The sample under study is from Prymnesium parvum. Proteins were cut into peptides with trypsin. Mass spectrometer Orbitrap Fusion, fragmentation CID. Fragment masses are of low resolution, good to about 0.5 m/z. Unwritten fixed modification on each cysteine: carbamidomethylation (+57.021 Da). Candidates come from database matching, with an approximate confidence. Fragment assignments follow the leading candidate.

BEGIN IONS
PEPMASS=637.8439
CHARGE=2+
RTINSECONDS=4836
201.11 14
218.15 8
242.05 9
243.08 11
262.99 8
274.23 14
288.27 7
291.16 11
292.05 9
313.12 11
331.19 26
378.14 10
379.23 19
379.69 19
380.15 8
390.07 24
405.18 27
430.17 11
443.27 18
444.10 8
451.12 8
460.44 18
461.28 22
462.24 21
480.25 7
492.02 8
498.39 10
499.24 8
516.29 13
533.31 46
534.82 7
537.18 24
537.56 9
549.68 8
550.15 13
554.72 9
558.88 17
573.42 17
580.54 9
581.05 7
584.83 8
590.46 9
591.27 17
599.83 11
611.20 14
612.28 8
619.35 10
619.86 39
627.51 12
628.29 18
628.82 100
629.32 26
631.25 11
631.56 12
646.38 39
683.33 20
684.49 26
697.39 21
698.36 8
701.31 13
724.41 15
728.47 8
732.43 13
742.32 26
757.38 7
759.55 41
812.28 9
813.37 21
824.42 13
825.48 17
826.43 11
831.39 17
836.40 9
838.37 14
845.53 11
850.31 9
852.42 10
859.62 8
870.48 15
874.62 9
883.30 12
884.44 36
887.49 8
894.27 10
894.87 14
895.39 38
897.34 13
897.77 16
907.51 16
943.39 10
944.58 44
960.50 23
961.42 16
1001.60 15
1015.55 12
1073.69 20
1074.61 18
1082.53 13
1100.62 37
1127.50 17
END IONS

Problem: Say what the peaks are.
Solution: 274.23: y2 +VR, 405.18: y3 +M, 533.31: y4 +Q, 646.38: y5 +I, 759.55: y6 +I, 887.49: y7 +Q, 944.58: y8 +G, 1015.55: y9 +A, 558.88: y10++ +T, 331.19: b4, 516.29: b6 +GQ, 870.48: b9 +IIQ, 1001.60: b10 +M, 1100.62: b11 +V, 242.05: b3-H2O, 313.12: b4-H2O, 724.41: b8-H2O, 628.82: parent-H2O++

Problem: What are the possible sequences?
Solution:
1. GTTAGQIIQMVR (prob. 0.99)

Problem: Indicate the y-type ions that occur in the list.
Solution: y2, y3, y4, y5, y6, y7, y8, y9 and y10.

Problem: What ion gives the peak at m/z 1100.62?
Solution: Identity of m/z 1100.62: b11 - the first 11 residues (GTTAGQIIQMV), charge 1+.

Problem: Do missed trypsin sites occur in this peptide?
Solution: None present.